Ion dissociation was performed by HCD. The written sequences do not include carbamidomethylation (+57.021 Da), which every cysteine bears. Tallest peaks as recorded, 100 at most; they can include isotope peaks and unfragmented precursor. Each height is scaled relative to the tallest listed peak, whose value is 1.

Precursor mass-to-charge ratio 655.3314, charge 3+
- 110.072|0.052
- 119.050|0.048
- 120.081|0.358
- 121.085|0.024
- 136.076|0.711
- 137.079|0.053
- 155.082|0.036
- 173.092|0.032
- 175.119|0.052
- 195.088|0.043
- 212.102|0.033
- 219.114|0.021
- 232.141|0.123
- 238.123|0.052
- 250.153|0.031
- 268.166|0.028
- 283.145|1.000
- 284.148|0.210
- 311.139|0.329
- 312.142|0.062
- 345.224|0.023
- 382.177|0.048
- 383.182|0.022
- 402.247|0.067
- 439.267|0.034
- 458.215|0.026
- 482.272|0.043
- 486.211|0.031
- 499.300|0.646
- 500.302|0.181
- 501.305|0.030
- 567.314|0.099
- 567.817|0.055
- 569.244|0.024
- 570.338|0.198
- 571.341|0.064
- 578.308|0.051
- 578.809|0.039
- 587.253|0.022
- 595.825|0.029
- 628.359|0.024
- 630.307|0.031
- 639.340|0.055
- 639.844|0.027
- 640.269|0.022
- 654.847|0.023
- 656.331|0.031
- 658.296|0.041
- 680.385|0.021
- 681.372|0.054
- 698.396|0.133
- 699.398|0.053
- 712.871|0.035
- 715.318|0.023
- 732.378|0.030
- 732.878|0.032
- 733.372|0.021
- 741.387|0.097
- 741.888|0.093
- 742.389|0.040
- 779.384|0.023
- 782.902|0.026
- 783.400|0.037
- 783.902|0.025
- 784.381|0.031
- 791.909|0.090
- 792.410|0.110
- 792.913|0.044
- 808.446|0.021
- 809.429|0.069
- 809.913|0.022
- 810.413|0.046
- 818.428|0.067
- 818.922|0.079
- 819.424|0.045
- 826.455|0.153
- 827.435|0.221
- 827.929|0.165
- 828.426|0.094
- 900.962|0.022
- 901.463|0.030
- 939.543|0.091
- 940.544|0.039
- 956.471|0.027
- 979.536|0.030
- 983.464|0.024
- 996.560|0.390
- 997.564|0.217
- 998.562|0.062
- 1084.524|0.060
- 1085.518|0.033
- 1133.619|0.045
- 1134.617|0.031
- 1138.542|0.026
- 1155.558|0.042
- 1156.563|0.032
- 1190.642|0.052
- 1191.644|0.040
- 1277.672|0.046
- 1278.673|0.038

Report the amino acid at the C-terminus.
R = arginine.

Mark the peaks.
175.119 y1
232.141 y2
345.224 y3
402.247 y4
499.300 y5
250.153 y5²⁺
570.338 y6
698.396 y7
826.455 y8
939.543 y9
996.560 y10
1133.619 y11
567.314 y11²⁺
1190.642 y12
595.825 y12²⁺
1277.672 y13
639.340 y13²⁺
712.871 y14²⁺
741.387 y15²⁺
791.909 y16²⁺
827.435 y17²⁺
900.962 y18²⁺
311.139 b2
382.177 b3
1138.542 b11
482.272 y5-NH3
681.372 y7-NH3
809.429 y8-NH3
979.536 y10-NH3
732.378 y15-H2O²⁺
732.878 y15-NH3²⁺
782.902 y16-H2O²⁺
783.400 y16-NH3²⁺
818.428 y17-H2O²⁺
818.922 y17-NH3²⁺
283.145 a2
155.082 int(PG)
173.092 int(AT)
195.088 int(GH)
219.114 int(FA)
268.166 int(PGI)
110.072 H immonium
120.081 F immonium
136.076 Y immonium
121.085 F immonium+i
137.079 Y immonium+i
284.148 a2+i
312.142 b2+i
383.182 b3+i
500.302 y5+i
501.305 y5+2i
567.817 y11²⁺+i
571.341 y6+i
639.844 y13²⁺+i
699.398 y7+i
741.888 y15²⁺+i
742.389 y15²⁺+2i
783.902 y16-NH3²⁺+i
792.410 y16²⁺+i
792.913 y16²⁺+2i
819.424 y17-NH3²⁺+i
827.929 y17²⁺+i
828.426 y17²⁺+2i
901.463 y18²⁺+i
940.544 y9+i
997.564 y10+i
998.562 y10+2i
1134.617 y11+i
1191.644 y12+i
1278.673 y13+i

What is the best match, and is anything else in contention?
YFATGFSGHGLQQAPGIGR
Assignment confidence: 0.99